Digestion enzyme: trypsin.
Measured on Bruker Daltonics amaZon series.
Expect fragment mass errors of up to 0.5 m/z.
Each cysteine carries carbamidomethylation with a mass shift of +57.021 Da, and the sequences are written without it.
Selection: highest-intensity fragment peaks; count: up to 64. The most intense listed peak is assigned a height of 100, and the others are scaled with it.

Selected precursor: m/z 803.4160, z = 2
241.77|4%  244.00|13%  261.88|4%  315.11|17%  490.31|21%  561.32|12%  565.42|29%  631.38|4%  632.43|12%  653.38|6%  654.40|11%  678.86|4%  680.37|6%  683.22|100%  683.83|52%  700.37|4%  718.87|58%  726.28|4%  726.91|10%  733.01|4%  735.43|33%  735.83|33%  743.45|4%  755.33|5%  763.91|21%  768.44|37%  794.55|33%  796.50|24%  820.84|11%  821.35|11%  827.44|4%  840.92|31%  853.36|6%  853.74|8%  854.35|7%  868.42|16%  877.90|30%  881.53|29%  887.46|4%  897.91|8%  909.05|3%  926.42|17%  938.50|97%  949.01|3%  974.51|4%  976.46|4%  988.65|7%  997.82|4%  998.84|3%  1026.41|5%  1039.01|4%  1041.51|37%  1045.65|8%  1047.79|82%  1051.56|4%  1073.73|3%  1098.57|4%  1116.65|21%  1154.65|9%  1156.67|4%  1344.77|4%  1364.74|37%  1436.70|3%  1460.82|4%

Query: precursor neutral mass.
1604.817 Da; that is (m/z − 1.00728) times 2.

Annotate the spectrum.
490.31 -> y4, 561.32 -> y5 +A, 632.43 -> y6 +A, 926.42 -> y8 +MY, 1041.51 -> y9 +D, 1154.65 -> y10 +I, 1364.74 -> y12 +PL, 683.22 -> y12++, 565.42 -> b6, 680.37 -> b7 +D, 974.51 -> b9 +MY, 1045.65 -> b10 +A, 1116.65 -> b11 +A, 1344.77 -> b13 +DL, 1098.57 -> b11-H2O, 794.55 -> precursor-H2O++

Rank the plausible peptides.
AVAPLIDMYAADLDK [confident, 99%]

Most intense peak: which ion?
That peak, m/z 683.22, is y12++: the last 12 residues (PLIDMYAADLDK), charge 2+.

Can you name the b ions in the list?
b6, b7, b9, b10, b11 and b13.

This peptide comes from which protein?
Extracellular solute-binding protein, family 7 (dsmv_1824, S7TYM9), residues 309 to 323.